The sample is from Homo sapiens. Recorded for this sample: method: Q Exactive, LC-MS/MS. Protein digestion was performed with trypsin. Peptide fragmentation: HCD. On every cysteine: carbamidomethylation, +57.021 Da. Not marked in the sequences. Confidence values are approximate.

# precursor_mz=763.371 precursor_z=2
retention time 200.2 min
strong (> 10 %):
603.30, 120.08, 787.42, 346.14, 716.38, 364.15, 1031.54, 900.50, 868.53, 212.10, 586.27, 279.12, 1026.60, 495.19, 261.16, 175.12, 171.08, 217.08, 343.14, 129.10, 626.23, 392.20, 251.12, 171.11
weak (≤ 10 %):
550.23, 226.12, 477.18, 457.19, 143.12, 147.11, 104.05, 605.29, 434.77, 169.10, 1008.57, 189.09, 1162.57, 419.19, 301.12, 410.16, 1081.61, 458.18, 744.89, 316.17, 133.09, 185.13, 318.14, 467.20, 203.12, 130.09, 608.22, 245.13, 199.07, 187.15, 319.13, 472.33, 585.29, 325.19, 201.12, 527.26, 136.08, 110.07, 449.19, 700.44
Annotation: 104.05: imm(M) | 120.08: imm(F) | 129.10: y1-H2O | 130.09: y1-NH3 | 147.11: y1 | 185.13: internal IA | 189.09: a2 | 199.07: b2-H2O | 212.10: internal PN | 217.08: b2 | 245.13: internal MI | 251.12: internal FM-CO | 261.16: y2 | 279.12: internal FM | 316.17: internal MIA | 325.19: internal LPN | 343.14: internal PNM | 346.14: b3-H2O | 364.15: b3 | 392.20: y3 | 410.16: internal FMM | 457.19: internal PNMN | 467.20: a4 | 495.19: b4 | 586.27: y5-NH3 | 603.30: y5 | 608.22: b5-H2O | 626.23: b5 | 716.38: y6 | 787.42: y7 | 900.50: y8 | 1031.54: y9
Assignment: N(+0.98)TFMMIALPNMNK (confidence 99%)
Matched intensity: 71%; Bonds covered: 10 of 12; Protein: Kynurenine 3-monooxygenase (KMO, O15229); Protein positions: 219-231; Species: Homo sapiens; Observed mass: 1524.727 Da; Residues the ladder does not order: N1-T2, P9-N10